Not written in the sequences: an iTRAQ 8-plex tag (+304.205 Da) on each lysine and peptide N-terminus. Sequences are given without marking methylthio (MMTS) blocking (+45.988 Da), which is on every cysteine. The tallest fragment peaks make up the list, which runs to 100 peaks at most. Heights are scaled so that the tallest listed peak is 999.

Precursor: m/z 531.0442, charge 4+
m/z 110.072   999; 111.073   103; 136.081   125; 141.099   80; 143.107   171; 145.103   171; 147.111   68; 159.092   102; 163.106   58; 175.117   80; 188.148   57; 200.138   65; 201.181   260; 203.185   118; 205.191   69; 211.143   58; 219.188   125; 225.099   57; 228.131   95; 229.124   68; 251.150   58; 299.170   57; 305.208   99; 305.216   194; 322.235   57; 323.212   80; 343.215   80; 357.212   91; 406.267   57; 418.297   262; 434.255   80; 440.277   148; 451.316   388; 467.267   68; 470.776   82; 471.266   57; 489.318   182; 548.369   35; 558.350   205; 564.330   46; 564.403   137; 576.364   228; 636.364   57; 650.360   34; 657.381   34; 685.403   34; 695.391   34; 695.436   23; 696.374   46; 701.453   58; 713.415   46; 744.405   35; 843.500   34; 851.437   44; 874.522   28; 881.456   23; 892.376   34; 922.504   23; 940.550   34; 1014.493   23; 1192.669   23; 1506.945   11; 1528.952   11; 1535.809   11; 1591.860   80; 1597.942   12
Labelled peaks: 110.07 is imm. H, 200.14 is int. LN-CO, 225.10 is int. SH, 228.13 is int. LN, 251.15 is int. HL, 299.17 is int. NLA, 357.21 is b4++, 418.30 is b1+, 451.32 is y1+, 470.78 is b6++, 548.37 is a3+, 558.35 is b3-H2O+, 564.40 is y2+, 576.36 is b3+, 636.36 is b9++, 696.37 is y9-NH3++, 701.45 is y3+, 713.42 is b4+, 940.55 is b6+
Proposed peptide: LASHLNLAM(ox)CHLK - 99%
Mass error: -1.9 ppm; Matched intensity: 47%; Protein match: Peptidyl-prolyl cis-trans isomerase FKBP4 (FKBP4, Q02790); Organism: Homo sapiens; Neutral mass: 2120.148 Da; Residues the ladder does not order: A2-S3, L5-N6, L7-M9

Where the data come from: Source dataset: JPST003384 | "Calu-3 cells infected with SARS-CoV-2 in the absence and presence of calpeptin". Species of origin: Homo sapiens. Experimental condition: strain: Calu-3; material: cells. Proteins were digested with trypsin. MS instrument: TripleTOF 5600.